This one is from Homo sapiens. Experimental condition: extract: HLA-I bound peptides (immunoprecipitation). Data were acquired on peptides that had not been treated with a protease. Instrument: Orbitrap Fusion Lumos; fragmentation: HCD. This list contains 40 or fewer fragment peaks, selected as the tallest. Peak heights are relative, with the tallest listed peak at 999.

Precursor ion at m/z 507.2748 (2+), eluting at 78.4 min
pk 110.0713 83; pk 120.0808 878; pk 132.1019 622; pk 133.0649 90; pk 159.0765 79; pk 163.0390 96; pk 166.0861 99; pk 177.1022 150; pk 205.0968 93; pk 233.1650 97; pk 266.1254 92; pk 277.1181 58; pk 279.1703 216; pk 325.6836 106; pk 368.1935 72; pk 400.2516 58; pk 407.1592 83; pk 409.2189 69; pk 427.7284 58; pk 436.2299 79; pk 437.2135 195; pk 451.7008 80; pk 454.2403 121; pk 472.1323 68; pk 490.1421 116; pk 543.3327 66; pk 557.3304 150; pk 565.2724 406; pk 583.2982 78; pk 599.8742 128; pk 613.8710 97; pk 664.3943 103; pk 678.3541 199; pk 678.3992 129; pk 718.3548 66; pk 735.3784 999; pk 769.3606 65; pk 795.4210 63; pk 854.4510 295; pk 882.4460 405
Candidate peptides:
1. RYSSAIGFL | possible
2. DAIHQLGFI | unlikely
Another sequence also explains some of the peaks.
Measured neutral mass: 1012.535 Da
Fragment annotation (best match): y1 at 132.1019; y2 at 279.1703; b5 at 565.2724; b6 at 678.3541; b7 at 735.3784; b7++ at 368.1935; b8 at 882.4460; b7-NH3 at 718.3548; a8 at 854.4510; internal SA at 159.0765; internal GF-CO at 177.1022; internal GF at 205.0968; imm. F at 120.0808